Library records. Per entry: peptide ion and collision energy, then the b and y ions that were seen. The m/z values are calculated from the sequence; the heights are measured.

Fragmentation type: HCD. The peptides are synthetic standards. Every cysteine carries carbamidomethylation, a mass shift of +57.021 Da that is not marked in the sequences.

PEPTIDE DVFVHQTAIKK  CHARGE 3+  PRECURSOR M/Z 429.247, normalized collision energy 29
147.113:40 [y1];215.103:34 [b2];275.208:21 [y2];362.171:3 [b3];388.292:6 [y3];413.251:100 [y7(2+)]
459.329:7 [y4];462.785:31 [y8(2+)];536.319:100 [y9(2+)];560.377:15 [y5];585.853:3 [y10(2+)];688.435:27 [y6]
825.494:27 [y7];924.562:2 [y8]

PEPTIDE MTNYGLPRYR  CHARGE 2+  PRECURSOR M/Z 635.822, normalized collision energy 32
175.119:69 [y1];233.095:44 [b2];338.182:27 [y2];347.138:43 [b3];352.714:8 [y5(2+)];381.224:15 [y6(2+)]
462.756:35 [y7(2+)];510.202:8 [b4];519.778:71 [y8(2+)];567.223:12 [b5];570.301:100 [y9(2+)];591.336:57 [y4]
680.307:4 [b6];704.420:9 [y5];761.442:56 [y6];924.505:21 [y7];933.461:13 [b8];1038.548:31 [y8]
1096.524:21 [b9];1139.596:8 [y9]

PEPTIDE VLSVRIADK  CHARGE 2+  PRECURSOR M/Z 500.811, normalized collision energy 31
147.113:46 [y1];213.160:27 [b2];262.140:11 [y2];300.192:2 [b3];333.177:5 [y3];394.735:14 [y7(2+)]
446.261:3 [y4];451.277:44 [y8(2+)];555.361:4 [b5];602.362:6 [y5];701.430:9 [y6];739.482:6 [b7]
788.462:100 [y7];854.509:21 [b8];901.547:22 [y8]